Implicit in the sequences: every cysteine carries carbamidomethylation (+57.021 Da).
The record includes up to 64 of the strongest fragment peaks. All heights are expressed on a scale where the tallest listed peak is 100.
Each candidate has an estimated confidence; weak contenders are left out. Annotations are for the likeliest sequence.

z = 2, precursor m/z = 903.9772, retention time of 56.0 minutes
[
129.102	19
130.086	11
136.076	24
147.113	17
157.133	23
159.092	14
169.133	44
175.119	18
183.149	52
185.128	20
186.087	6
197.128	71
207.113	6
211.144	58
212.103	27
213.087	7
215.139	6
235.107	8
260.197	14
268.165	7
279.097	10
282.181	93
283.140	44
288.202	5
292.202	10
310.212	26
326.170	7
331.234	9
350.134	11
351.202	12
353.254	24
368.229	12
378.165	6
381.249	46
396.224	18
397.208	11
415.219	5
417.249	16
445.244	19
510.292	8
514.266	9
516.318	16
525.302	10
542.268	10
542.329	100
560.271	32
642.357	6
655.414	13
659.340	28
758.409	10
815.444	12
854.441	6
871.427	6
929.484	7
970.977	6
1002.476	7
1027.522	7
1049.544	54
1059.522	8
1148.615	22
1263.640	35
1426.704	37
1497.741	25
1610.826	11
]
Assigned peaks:
- y1, 147.113
- y2, 260.197
- y3, 331.234
- y5, 542.329
- y6, 655.414
- y7, 815.444
- y9, 1049.544
- y10, 1148.615
- y11, 1263.640
- y12, 1426.704
- y13, 1497.741
- y14, 1610.826
- y15^2+, 854.441
- b2, 197.128
- b3, 310.212
- b4, 381.249
- b6, 659.340
- b7, 758.409
- y1-H2O, 129.102
- y1-NH3, 130.086
- y5-NH3, 525.302
- b3-H2O, 292.202
- a2, 169.133
- a4, 353.254
- internal-LA-CO, 157.133
- internal-PL-CO, 183.149
- internal-LA, 185.128
- internal-NA, 186.087
- internal-AY-CO, 207.113
- internal-PL, 211.144
- internal-PN, 212.103
- internal-AY, 235.107
- internal-YD, 279.097
- internal-PLA, 282.181
- internal-PNA, 283.140
- internal-AYD, 350.134
- internal-YDV, 378.165
- internal-LPNA, 396.224
- internal-PLAY, 445.244
- internal-PLAYD, 560.271
- imm(Y), 136.076
Shortlist: {"VPLAYDVFSCLPNAIK": 0.99}
Formula: C84H131N19O23S | Calculated monoisotopic mass: 1805.9386 Da | Mass error: +0.7 ppm | Explained intensity: 84% | Bond coverage: 13 of 15 | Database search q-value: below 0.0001 | Organism: Aliivibrio salmonicida | Residues whose order the peaks leave open: F8-S9, P12-N13

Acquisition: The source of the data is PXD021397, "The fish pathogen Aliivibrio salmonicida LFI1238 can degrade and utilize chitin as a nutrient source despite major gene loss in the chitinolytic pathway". The sample is from Aliivibrio salmonicida LFI1238. Sample details: strain: LFI1238; medium: minimal medium with 1% beta-chitin as sole carbon source; time: mid-exponential phase. The peptides come from proteins digested with trypsin. Acquired on Q Exactive with HCD.